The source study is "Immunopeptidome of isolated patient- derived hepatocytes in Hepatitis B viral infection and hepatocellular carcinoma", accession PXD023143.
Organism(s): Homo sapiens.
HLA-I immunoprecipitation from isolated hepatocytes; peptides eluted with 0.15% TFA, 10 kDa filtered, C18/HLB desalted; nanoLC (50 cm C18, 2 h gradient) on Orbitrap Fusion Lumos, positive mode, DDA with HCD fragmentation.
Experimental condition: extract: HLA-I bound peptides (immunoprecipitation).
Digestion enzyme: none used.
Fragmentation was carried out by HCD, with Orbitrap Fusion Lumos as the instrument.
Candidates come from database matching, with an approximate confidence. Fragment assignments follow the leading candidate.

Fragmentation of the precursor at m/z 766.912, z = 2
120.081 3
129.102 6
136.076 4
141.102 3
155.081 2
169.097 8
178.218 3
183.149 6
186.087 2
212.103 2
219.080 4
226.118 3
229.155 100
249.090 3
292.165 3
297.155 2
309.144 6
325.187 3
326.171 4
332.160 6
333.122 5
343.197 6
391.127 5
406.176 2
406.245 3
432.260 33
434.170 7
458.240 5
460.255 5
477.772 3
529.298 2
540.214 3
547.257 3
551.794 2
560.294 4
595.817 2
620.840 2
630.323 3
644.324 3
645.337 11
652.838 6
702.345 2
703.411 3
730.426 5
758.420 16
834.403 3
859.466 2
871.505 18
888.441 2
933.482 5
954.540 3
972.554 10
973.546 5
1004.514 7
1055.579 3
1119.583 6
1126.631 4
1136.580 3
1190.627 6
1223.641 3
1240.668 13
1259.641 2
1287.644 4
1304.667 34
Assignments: y2+ +PI at 229.155 | y3+ +N at 343.197 | b2+ +PA at 169.097 | b3+ +Y at 332.160 | b4+ +K at 460.255 | b6+ +GQ at 645.337 | b7+ +I at 758.420 | b8+ +L at 871.505 | b9+ +T at 972.554 | b10+ +M[Oxidation] at 1119.583 | b10++ at 560.294 | b11+ +A at 1190.627 | b11++ at 595.817 | b12+ +N at 1304.667 | b12++ at 652.838 | y3-H2O+ at 325.187 | y3-NH3+ at 326.171 | b9-H2O+ at 954.540 | b9-H2O++ at 477.772 | b11-CH4SO+ at 1126.631 | b12-CH4SO+ at 1240.668 | b12-NH3+ at 1287.644 | b12-NH3++ at 644.324 | a2+ at 141.102 | a4+ at 432.260 | a7+ at 730.426 | internal GQ at 186.087 | internal NP at 212.103 | internal M[Oxidation]A at 219.080 | internal TM[Oxidation] at 249.090 | internal YK at 292.165 | internal M[Oxidation]AN at 333.122 | internal TM[Oxidation]AN at 434.170 | imm. Y at 136.076
Assignment: PAYKGQILTM[Oxidation]ANPI [very high]
Modifications: oxidation on M10; Calculated monoisotopic mass: 1531.8069 Da; Matched intensity: 77%; Bond coverage: 10 of 13; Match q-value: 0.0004; Protein match: Carbamoyl-phosphate synthase [ammonia], mitochondrial (CPS1, P31327); Residues: 87-100; Precursor neutral mass: 1531.809 Da